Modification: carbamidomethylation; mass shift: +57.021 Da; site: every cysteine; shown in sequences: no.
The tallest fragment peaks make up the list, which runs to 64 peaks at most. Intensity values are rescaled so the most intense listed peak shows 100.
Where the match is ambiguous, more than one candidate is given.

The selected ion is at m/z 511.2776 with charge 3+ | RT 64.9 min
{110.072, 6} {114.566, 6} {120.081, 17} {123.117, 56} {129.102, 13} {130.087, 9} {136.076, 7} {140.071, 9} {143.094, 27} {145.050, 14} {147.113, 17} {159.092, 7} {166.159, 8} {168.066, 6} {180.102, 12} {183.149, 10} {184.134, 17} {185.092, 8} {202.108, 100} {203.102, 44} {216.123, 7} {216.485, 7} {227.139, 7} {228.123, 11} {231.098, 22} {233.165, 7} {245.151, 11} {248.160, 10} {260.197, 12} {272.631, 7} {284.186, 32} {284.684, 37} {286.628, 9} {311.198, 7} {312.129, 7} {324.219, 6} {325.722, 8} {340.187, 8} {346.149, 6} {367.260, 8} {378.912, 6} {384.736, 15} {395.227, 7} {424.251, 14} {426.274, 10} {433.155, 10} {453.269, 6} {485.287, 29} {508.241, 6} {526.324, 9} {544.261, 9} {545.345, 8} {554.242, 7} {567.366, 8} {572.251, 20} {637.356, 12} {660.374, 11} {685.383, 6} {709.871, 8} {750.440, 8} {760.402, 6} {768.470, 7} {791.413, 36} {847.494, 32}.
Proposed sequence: IM[+15.9949]SSHLPIELFTK
Est. probability: 99%
Modifications: oxidation on M2
Formula: C70H114N16O20S
Theoretical neutral mass: 1530.8116 Da
Precursor mass error: -0.4 ppm
Explained intensity: 21%
Bond coverage: 8 of 12
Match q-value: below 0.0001
Protein: Sulfotransferase 2B1 (Sult2b1, O35400)
Precursor neutral mass: 1530.811 Da
Order not fixed by the main ion series: M2-H5, E9-L10
Marked peaks:
| m/z | ion |
|---|---|
| 110.072 | imm H |
| 120.081 | imm F |
| 129.102 | y1-H2O |
| 130.087 | y1-NH3 |
| 147.113 | y1 |
| 248.160 | y2 |
| 286.628 | b5(2+) |
| 395.227 | y3 |
| 424.251 | y7(2+) |
| 554.242 | b5-H2O |
| 572.251 | b5 |
| 637.356 | y5 |
| 709.871 | y12(2+) |
| 750.440 | y6 |
| 847.494 | y7 |

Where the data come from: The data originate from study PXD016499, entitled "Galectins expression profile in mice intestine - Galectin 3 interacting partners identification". The biological material was derived from Mus musculus. Proteolytic enzyme: trypsin. Fragmentation = HCD.